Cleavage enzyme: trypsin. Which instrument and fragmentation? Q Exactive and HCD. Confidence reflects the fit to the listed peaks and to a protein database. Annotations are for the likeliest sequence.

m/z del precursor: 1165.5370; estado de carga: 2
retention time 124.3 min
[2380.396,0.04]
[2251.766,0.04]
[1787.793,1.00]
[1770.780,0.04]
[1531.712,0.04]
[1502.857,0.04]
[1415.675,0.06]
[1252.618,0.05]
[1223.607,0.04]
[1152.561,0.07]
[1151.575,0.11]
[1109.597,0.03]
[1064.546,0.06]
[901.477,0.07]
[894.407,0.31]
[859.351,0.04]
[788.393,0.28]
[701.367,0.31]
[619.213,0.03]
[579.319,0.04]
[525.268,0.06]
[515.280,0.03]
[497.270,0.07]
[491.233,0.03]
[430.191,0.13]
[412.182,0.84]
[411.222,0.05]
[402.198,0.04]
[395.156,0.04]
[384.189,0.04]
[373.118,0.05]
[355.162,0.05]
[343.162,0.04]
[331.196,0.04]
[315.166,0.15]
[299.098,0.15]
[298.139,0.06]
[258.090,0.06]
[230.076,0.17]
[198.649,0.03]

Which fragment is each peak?
331.196 y3+ | 491.233 y4+ | 701.367 y6+ | 788.393 y7+ | 901.477 y8+ | 1064.546 y9+ | 1151.575 y10+ | 1252.618 y11+ | 1415.675 y12+ | 1787.793 y15+ | 894.407 y15++ | 230.076 b3+ | 343.162 b4+ | 430.191 b5+ | 1770.780 y15-NH3+ | 412.182 b5-H2O+ | 525.268 b6-H2O+ | 315.166 a4+ | 402.198 a5+ | 258.090 internal PC[Carbamidomethyl] | 373.118 internal PC[Carbamidomethyl]D

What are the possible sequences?
DGGISIPC[Carbamidomethyl]DYTSYLSPLC[Carbamidomethyl]SPK
Match confidence: 0.99